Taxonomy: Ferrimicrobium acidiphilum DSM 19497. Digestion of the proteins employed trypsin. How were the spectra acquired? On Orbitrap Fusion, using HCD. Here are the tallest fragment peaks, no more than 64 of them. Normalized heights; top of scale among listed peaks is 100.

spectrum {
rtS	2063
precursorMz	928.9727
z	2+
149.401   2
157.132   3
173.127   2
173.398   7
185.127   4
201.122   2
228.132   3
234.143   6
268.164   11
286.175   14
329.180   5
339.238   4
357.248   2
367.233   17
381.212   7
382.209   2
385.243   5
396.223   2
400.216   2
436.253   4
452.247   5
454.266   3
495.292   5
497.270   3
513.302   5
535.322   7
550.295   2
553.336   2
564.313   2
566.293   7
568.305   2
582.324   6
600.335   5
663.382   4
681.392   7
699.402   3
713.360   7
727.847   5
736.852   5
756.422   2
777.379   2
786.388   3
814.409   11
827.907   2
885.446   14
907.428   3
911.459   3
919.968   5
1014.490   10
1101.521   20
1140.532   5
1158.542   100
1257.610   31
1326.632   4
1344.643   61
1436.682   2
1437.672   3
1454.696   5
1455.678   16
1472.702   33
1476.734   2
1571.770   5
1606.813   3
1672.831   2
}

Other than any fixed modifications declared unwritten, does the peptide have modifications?
Yes, it is modified: deamidation on Q10.

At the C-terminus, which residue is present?
Lysine [K].

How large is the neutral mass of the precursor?
From (m/z − 1.00728) × 2 we get 1855.931 Da.

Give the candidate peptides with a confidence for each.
{"ALTVQSVGSQ[Deamidated]ATFNAFSK": "high"}

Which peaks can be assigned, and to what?
234.143: y2+ +SK | 381.212: y3+ +F | 452.247: y4+ +A | 566.293: y5+ +N | 713.360: y6+ +F | 814.409: y7+ +T | 885.446: y8+ +A | 1014.490: y9+ +Q[Deamidated] | 1101.521: y10+ +S | 1158.542: y11+ +G | 1257.610: y12+ +V | 1344.643: y13+ +S | 1472.702: y14+ +Q | 736.852: y14++ | 1571.770: y15+ +V | 786.388: y15++ | 1672.831: y16+ +T | 185.127: b2+ +AL | 286.175: b3+ +T | 385.243: b4+ +V | 513.302: b5+ +Q | 600.335: b6+ +S | 699.402: b7+ +V | 756.422: b8+ +G | 1476.734: b15+ | 1140.532: y11-H2O+ | 1326.632: y13-H2O+ | 1454.696: y14-H2O+ | 1455.678: y14-NH3+ | 727.847: y14-H2O++ | 777.379: y15-H2O++ | 827.907: y16-H2O++ | 268.164: b3-H2O+ | 367.233: b4-H2O+ | 495.292: b5-H2O+ | 582.324: b6-H2O+ | 681.392: b7-H2O+ | 157.132: a2+ | 357.248: a4+ | 919.968: p-H2O++ | 173.127: internal TV-CO | 201.122: internal TV | 228.132: internal VQ | 329.180: internal TVQ

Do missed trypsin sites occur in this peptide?
None were missed.